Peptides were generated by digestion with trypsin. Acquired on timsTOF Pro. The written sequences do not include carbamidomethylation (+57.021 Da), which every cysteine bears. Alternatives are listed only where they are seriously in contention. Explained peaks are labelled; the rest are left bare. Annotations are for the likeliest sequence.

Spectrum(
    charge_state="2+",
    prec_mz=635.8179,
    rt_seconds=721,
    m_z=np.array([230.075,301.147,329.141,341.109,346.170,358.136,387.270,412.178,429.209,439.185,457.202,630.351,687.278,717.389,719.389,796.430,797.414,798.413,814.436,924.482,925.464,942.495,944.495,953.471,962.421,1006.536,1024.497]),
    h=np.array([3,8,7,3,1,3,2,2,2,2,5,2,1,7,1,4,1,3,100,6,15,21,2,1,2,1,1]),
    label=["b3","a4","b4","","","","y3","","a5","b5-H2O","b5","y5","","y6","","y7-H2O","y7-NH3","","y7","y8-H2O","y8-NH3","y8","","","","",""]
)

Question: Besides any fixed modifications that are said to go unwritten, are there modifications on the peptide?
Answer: No modifications to list.

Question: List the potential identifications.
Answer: GGDVQPSQDLVR
Confidence: secure, 99%